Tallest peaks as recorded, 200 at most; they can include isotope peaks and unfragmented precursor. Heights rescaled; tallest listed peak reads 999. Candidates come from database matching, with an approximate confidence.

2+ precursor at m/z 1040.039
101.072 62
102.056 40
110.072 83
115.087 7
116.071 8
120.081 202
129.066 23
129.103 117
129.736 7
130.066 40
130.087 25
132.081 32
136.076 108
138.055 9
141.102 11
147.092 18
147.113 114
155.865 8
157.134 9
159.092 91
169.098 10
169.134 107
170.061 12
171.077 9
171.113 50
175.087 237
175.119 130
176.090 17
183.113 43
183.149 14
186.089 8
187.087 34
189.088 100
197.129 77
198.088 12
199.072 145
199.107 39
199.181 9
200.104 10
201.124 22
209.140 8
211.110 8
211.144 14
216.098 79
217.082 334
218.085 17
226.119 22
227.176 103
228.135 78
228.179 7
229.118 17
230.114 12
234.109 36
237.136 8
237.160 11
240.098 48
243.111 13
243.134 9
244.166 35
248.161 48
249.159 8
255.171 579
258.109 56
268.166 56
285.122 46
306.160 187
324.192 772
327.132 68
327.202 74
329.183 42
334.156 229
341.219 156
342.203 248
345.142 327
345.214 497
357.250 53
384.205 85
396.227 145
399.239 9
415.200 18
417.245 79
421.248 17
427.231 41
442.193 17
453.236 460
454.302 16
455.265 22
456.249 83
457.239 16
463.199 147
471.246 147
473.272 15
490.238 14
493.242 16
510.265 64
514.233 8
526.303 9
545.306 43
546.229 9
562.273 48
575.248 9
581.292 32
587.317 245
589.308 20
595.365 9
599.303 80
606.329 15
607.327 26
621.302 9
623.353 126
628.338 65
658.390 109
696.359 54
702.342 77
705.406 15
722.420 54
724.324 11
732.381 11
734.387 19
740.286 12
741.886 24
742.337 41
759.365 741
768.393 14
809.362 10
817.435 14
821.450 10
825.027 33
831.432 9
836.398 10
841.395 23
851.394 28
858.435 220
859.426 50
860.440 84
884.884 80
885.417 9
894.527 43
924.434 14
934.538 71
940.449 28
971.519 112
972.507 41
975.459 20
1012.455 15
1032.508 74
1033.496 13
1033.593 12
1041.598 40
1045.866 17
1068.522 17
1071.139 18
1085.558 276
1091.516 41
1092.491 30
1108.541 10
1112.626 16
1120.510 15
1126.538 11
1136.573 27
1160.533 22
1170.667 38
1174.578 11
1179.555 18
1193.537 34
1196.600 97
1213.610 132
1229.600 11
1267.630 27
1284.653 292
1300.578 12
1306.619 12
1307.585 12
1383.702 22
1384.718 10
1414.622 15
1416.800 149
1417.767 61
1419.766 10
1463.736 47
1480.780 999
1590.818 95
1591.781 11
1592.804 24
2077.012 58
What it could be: {"[+27.9949]-LISEQPVAQNLVGDNQPTK": 0.85}
Modifications: formylation on the N-terminus | Chemical formula: C89H147N25O32 | Explained intensity: 67% | Bond coverage: 17 of 18 | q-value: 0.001 | Measured neutral mass: 2078.063 Da | Order not fixed by the main ion series: L1-I2
Marked peaks: [(147.113, "y1"), (248.161, "y2"), (345.214, "y3"), (473.272, "y4"), (587.317, "y5"), (702.342, "y6"), (759.365, "y7"), (858.435, "y8"), (971.519, "y9"), (1085.558, "y10"), (1213.610, "y11"), (1284.653, "y12"), (1480.780, "y14"), (255.171, "b2"), (342.203, "b3"), (471.246, "b4"), (599.303, "b5"), (696.359, "b6"), (129.103, "y1-H2O"), (130.087, "y1-NH3"), (327.202, "y3-H2O"), (455.265, "y4-H2O"), (456.249, "y4-NH3"), (742.337, "y7-NH3"), (1196.600, "y11-NH3"), (1267.630, "y12-NH3"), (732.381, "y14-NH3(2+)"), (1590.818, "y15-H2O"), (860.440, "y16-H2O(2+)"), (237.160, "b2-H2O"), (324.192, "b3-H2O"), (453.236, "b4-H2O"), (581.292, "b5-H2O"), (227.176, "a2"), (169.134, "internal PV-CO"), (171.113, "internal VA"), (183.113, "internal IS-H2O"), (189.088, "internal SE-CO"), (197.129, "internal PV"), (199.072, "internal SE-H2O"), (199.107, "internal PT"), (200.104, "internal AQ"), (201.124, "internal IS"), (217.082, "internal SE"), (226.119, "internal QP"), (228.135, "internal NL"), (230.114, "internal EQ-CO"), (240.098, "internal EQ-H2O"), (243.111, "internal QN"), (258.109, "internal EQ"), (268.166, "internal PVA"), (327.132, "internal SEQ-H2O"), (345.142, "internal SEQ"), (396.227, "internal QPVA"), (427.231, "internal AQNL"), (442.193, "internal SEQP"), (510.265, "internal PVAQN"), (623.353, "internal PVAQNL"), (101.072, "Q immonium"), (102.056, "E immonium"), (218.085, "internal SE isotope"), (228.179, "a2 isotope")]

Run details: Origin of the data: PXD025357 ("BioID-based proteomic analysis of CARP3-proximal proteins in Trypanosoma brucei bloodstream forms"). The specimen is from Trypanosoma brucei. Sample conditions: material: cells; time: bloodstream form. The peptides come from proteins digested with trypsin. Mass spectrometer: Q Exactive. Peaks come from MaxQuant's processed lists, in which most multiply charged fragments are given as 1+.